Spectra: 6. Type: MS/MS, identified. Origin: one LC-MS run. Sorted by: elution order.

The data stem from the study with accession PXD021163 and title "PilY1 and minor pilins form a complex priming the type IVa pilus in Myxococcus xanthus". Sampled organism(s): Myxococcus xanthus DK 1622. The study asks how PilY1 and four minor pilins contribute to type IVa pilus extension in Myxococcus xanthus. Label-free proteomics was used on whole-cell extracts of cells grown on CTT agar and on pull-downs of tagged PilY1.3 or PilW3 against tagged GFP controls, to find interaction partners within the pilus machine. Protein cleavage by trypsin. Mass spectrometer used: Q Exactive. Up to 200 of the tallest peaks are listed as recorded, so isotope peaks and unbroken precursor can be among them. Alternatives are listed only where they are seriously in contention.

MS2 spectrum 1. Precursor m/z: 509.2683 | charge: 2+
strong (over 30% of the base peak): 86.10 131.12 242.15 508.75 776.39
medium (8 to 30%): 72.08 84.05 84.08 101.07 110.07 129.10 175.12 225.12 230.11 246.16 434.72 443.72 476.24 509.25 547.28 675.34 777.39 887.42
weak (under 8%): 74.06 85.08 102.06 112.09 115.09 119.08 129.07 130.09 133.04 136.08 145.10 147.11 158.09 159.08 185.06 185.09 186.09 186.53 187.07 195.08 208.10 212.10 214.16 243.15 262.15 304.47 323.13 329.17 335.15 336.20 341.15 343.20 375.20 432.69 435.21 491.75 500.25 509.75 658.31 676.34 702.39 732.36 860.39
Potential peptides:
* LQTQATEAR (almost certain, 99%)
Mass error: -3.0 ppm
Share of listed intensity explained: 63%
Cleavages seen: 7 of 8
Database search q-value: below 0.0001
Protein: Adventurous-gliding motility protein Z (aglZ, Q1D823)
Neutral mass: 1016.522 Da
Annotation: 175.12 is y1 | 246.16 is y2 | 375.20 is y3 | 476.24 is y4 | 547.28 is y5 | 675.34 is y6 | 776.39 is y7 | 242.15 is b2 | 343.20 is b3 | 158.09 is y1-17 | 230.11 is y4-17(2+) | 658.31 is y6-17 | 329.17 is y6-18(2+) | 887.42 is y8-17 | 443.72 is y8-18(2+) | 225.12 is b2-17 | 214.16 is a2 | 74.06 is immonium T | 84.05 is immonium E-18 | 86.10 is immonium L/I | 101.07 is immonium Q | 102.06 is immonium E | 112.09 is immonium R-17 | 243.15 is b2 13C | 676.34 is y6 13C | 777.39 is y7 13C

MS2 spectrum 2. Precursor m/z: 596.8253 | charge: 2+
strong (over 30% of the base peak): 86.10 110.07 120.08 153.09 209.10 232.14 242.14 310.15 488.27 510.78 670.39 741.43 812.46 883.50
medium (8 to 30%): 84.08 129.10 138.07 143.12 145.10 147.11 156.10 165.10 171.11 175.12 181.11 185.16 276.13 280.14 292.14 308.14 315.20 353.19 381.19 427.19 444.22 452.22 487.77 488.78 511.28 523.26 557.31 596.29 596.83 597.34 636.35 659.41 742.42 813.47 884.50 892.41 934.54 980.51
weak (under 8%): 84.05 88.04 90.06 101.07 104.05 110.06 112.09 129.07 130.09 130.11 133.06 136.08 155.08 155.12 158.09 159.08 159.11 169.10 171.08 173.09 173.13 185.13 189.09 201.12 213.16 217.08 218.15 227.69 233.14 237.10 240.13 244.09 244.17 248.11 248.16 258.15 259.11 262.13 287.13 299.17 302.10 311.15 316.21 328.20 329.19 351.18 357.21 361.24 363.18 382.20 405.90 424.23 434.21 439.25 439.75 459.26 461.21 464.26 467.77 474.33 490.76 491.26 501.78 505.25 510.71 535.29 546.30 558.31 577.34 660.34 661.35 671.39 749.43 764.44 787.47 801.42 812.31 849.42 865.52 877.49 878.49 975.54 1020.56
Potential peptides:
* TAHAAALLPDGR (almost certain, 99%)
Mass error: +0.0 ppm
Share of listed intensity explained: 60%
Cleavages seen: 10 of 11
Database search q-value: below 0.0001
Protein: Kelch motif/HYR domain protein (MXAN_6245, Q1CYZ9)
Neutral mass: 1191.636 Da
Annotation: 175.12 is y1 | 232.14 is y2 | 444.22 is y4 | 557.31 is y5 | 670.39 is y6 | 741.43 is y7 | 812.46 is y8 | 883.50 is y9 | 1020.56 is y10 | 510.78 is y10(2+) | 546.30 is y11(2+) | 173.09 is b2 | 310.15 is b3 | 381.19 is b4 | 452.22 is b5 | 523.26 is b6 | 636.35 is b7 | 749.43 is b8 | 158.09 is y1-17 | 427.19 is y4-17 | 501.78 is y10-18(2+) | 155.08 is b2-18 | 292.14 is b3-18 | 363.18 is b4-18 | 434.21 is b5-18 | 505.25 is b6-18 | 145.10 is a2 | 353.19 is a4 | 424.23 is a5 | 596.83 is prec(2+) | 181.11 is internal AH-28 | 185.13 is internal AL | 209.10 is internal AH | 280.14 is internal AHA | 351.18 is internal AHAA | 86.10 is immonium L/I | 88.04 is immonium D | 110.07 is immonium H | 112.09 is immonium R-17 | 233.14 is y2 13C | 311.15 is b3 13C | 511.28 is y10(2+) 13C | 558.31 is y5 13C | 742.42 is y7 13C | 813.47 is y8 13C | 884.50 is y9 13C

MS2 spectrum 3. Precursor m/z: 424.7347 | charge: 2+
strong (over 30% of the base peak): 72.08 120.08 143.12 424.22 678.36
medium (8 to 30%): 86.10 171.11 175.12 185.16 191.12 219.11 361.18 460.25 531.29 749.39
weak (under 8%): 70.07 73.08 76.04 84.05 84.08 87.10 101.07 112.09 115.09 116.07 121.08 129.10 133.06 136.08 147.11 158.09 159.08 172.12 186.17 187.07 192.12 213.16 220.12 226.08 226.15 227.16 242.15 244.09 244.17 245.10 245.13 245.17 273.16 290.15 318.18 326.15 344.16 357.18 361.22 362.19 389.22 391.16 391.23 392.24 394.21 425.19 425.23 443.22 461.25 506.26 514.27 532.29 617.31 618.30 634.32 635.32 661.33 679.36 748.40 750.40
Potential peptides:
* VAFAVGER (almost certain, 99%)
Mass error: -0.4 ppm
Share of listed intensity explained: 76%
Cleavages seen: 6 of 7
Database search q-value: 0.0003
Protein: Lipoprotein (MXAN_6658, Q1CXU8)
Neutral mass: 847.455 Da
Annotation: 175.12 is y1 | 361.18 is y3 | 460.25 is y4 | 531.29 is y5 | 678.36 is y6 | 749.39 is y7 | 171.11 is b2 | 318.18 is b3 | 389.22 is b4 | 158.09 is y1-17 | 344.16 is y3-17 | 443.22 is y4-17 | 514.27 is y5-17 | 661.33 is y6-17 | 143.12 is a2 | 361.22 is a4 | 159.08 is internal GE-28 | 187.07 is internal GE | 191.12 is internal AF-28 | 219.11 is internal AF | 290.15 is internal AFA | 357.18 is internal AVGE | 72.08 is immonium V | 84.05 is immonium E-18 | 112.09 is immonium R-17 | 120.08 is immonium F | 73.08 is immonium V 13C | 121.08 is immonium F 13C | 172.12 is b2 13C | 192.12 is internal AF-28 13C | 220.12 is internal AF 13C | 362.19 is y3 13C | 461.25 is y4 13C | 532.29 is y5 13C | 679.36 is y6 13C | 750.40 is y7 13C

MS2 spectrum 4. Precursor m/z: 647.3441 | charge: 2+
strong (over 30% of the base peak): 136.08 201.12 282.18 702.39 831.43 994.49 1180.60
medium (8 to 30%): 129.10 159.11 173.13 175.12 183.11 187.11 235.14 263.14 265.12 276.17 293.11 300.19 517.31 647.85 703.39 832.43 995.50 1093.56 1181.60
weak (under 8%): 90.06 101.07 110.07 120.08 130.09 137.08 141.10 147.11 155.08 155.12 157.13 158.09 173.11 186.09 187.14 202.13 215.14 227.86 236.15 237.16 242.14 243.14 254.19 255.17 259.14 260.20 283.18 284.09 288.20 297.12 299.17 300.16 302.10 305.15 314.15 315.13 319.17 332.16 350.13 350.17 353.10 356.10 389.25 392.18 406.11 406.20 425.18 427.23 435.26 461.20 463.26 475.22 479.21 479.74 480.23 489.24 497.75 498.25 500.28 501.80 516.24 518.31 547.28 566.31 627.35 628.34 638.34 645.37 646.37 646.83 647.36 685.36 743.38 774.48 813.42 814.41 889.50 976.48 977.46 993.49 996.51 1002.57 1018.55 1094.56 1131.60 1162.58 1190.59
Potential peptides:
* ISVYEGQQLTR (almost certain, 99%)
Mass error: +0.9 ppm
Share of listed intensity explained: 89%
Cleavages seen: 10 of 10
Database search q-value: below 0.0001
Protein: Oligopeptide transporter, OPT family (MXAN_3356, Q1D720)
Neutral mass: 1292.674 Da
Annotation: 175.12 is y1 | 276.17 is y2 | 389.25 is y3 | 517.31 is y4 | 645.37 is y5 | 702.39 is y6 | 831.43 is y7 | 994.49 is y8 | 497.75 is y8(2+) | 1093.56 is y9 | 547.28 is y9(2+) | 1180.60 is y10 | 201.12 is b2 | 300.19 is b3 | 463.26 is b4 | 158.09 is y1-17 | 259.14 is y2-17 | 500.28 is y4-17 | 627.35 is y5-18 | 628.34 is y5-17 | 685.36 is y6-17 | 813.42 is y7-18 | 814.41 is y7-17 | 976.48 is y8-18 | 977.46 is y8-17 | 1162.58 is y10-18 | 183.11 is b2-18 | 282.18 is b3-18 | 173.13 is a2 | 435.26 is a4 | 638.34 is prec-18(2+) | 159.11 is internal SV-28 | 186.09 is internal GQ | 187.11 is internal SV | 187.14 is internal LT-28 | 215.14 is internal LT | 235.14 is internal VY-28 | 263.14 is internal VY | 265.12 is internal YE-28 | 293.11 is internal YE | 297.12 is internal EGQ-18 | 314.15 is internal GQQ | 315.13 is internal EGQ | 332.16 is internal SVY-18 | 350.13 is internal YEG | 350.17 is internal SVY | 392.18 is internal VYE | 479.21 is internal SVYE | 101.07 is immonium Q | 136.08 is immonium Y | 137.08 is immonium Y 13C | 202.13 is b2 13C | 236.15 is internal VY-28 13C | 283.18 is b3-18 13C | 498.25 is y8(2+) 13C | 518.31 is y4 13C | 646.37 is y5 13C | 703.39 is y6 13C | 832.43 is y7 13C | 995.50 is y8 13C | 1094.56 is y9 13C | 1181.60 is y10 13C

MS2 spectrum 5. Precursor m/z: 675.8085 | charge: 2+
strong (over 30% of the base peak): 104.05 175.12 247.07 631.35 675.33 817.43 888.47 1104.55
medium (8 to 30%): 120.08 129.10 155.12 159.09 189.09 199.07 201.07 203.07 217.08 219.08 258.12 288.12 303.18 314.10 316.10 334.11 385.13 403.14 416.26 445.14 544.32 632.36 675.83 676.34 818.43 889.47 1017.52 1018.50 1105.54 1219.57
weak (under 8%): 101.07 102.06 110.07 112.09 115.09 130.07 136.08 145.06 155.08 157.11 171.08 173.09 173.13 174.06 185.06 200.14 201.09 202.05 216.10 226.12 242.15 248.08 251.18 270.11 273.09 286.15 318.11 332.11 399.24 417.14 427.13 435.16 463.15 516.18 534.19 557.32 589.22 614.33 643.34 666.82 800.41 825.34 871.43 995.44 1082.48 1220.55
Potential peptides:
* MDSEAWSQLQR (almost certain, 99%)
Mass error: -0.7 ppm
Share of listed intensity explained: 76%
Cleavages seen: 10 of 10
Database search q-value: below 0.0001
Protein: Peptidase, M20E (Gly-X carboxypeptidase) subfamily (MXAN_2289, Q1DA13)
Neutral mass: 1349.602 Da
Annotation: 175.12 is y1 | 303.18 is y2 | 416.26 is y3 | 544.32 is y4 | 631.35 is y5 | 817.43 is y6 | 888.47 is y7 | 1017.52 is y8 | 1104.55 is y9 | 1219.57 is y10 | 247.07 is b2 | 334.11 is b3 | 463.15 is b4 | 534.19 is b5 | 157.11 is y1-18 | 286.15 is y2-17 | 399.24 is y3-17 | 614.33 is y5-17 | 800.41 is y6-17 | 316.10 is b3-18 | 445.14 is b4-18 | 516.18 is b5-18 | 219.08 is a2 | 435.16 is a4 | 173.09 is internal EA-28 | 185.06 is internal DS-18 | 189.09 is internal SE-28 | 199.07 is internal SE-18 | 201.09 is internal EA | 203.07 is internal DS | 216.10 is internal SQ | 217.08 is internal SE | 242.15 is internal QL | 258.12 is internal AW | 270.11 is internal SEA-18 | 288.12 is internal SEA | 314.10 is internal DSE-18 | 332.11 is internal DSE | 403.14 is internal DSEA | 101.07 is immonium Q | 102.06 is immonium E | 104.05 is immonium M | 112.09 is immonium R-17 | 159.09 is immonium W | 248.08 is b2 13C | 632.36 is y5 13C | 818.43 is y6 13C | 889.47 is y7 13C

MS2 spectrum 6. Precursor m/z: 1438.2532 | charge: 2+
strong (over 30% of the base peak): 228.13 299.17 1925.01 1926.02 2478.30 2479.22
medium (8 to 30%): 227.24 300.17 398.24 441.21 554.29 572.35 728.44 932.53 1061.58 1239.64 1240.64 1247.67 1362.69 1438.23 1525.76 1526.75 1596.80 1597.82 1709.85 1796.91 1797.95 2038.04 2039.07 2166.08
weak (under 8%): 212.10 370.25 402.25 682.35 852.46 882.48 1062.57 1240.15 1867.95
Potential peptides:
* VQAVPNTQLGASLAYDSVEGFGVAVLNR (almost certain, 99%)
Mass error: +1.5 ppm
Share of listed intensity explained: 77%
Cleavages seen: 18 of 27
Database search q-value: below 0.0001
Protein: Lipoprotein (MXAN_1342, Q1DCM4)
Neutral mass: 2874.492 Da
Annotation: 402.25 is y3 | 572.35 is y5 | 728.44 is y7 | 932.53 is y9 | 1061.58 is y10 | 1247.67 is y12 | 1362.69 is y13 | 1525.76 is y14 | 1596.80 is y15 | 1709.85 is y16 | 1796.91 is y17 | 1867.95 is y18 | 1925.01 is y19 | 2038.04 is y20 | 2166.08 is y21 | 2478.30 is y24 | 1239.64 is y24(2+) | 228.13 is b2 | 299.17 is b3 | 398.24 is b4 | 1062.57 is b11-17 | 212.10 is internal PN | 441.21 is internal PNTQ | 554.29 is internal PNTQL | 300.17 is b3 13C | 1526.75 is y14 13C | 1926.02 is y19 13C